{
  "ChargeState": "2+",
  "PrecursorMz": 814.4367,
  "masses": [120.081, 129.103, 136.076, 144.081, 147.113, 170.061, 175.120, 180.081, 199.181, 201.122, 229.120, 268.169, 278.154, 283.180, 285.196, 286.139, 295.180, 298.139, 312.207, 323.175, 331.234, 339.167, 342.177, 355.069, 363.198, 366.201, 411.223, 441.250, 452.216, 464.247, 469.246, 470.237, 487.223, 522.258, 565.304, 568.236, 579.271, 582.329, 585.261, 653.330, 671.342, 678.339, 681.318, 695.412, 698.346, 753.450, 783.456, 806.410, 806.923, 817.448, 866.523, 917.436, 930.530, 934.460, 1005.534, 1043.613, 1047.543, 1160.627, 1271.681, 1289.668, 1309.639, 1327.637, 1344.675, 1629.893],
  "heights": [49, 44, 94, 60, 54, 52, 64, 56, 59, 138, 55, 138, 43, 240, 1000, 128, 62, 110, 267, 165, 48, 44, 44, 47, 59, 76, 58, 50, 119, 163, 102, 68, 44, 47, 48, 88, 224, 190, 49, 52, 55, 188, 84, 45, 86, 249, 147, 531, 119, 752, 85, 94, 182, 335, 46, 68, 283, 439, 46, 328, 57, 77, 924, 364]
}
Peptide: DIGANNLIPM(+15.99)EIALK (weak); alternatively DLGANNLIPM(+15.99)EIALK (weak)
I/L variants: identical fragment masses.
Annotation (first sequence): 129.10 (y1-H2O) | 147.11 (y1) | 201.12 (a2) | 229.12 (b2) | 286.14 (b3) | 331.23 (y3) | 339.17 (b4-H2O) | 568.24 (b6-NH3) | 585.26 (b6) | 681.32 (b7-NH3) | 698.35 (b7) | 753.45 (y7-CH4SO) | 817.45 (y7) | 930.53 (y8) | 1043.61 (y9)

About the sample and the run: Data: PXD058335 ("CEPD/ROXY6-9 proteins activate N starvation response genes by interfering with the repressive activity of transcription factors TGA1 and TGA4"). Species sampled: Arabidopsis thaliana. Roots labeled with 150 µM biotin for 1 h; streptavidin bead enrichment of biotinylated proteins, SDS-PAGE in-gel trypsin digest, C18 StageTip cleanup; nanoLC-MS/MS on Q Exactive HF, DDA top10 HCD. Protein digestion was performed with trypsin. Instrument | Q Exactive HF. The peak lists were processed by MaxQuant, which moves fragments of known charge to their 1+ m/z.